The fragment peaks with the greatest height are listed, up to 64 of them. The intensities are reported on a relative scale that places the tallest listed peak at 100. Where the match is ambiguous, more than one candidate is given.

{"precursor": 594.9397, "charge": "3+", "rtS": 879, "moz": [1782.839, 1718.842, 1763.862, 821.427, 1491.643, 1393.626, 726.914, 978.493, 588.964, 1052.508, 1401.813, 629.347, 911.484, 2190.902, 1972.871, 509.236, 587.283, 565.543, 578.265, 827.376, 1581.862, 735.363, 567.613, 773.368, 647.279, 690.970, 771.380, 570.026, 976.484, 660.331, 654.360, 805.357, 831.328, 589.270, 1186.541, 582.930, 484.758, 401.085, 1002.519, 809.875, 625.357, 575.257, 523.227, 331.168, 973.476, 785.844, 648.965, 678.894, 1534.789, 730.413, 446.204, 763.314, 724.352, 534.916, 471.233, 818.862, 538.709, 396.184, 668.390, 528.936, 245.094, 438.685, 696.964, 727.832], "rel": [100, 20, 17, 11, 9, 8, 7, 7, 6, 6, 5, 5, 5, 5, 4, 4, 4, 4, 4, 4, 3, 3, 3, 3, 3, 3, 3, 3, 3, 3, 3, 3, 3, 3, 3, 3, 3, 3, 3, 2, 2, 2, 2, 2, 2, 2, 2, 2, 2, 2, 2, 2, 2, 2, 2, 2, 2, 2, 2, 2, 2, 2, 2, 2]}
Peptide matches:
#1 DGRGPM(+15.99)TGSSGGDR(+28.03)GGFK (0.30)
#2 another sequence or form (0.70)
Precursor neutral mass: 1781.797 Da
Fragment ions: 821.427 (y8); 1052.508 (y11); 727.832 (y15²⁺); 818.862 (b17²⁺); 589.270 (prec-NH3³⁺)

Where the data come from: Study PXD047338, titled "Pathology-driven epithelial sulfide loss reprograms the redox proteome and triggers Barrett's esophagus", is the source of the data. The sample under study is from Homo sapiens. Sample conditions: material: esophageal biopsy. The proteins had been digested by trypsin. Instrument | timsTOF Pro 2.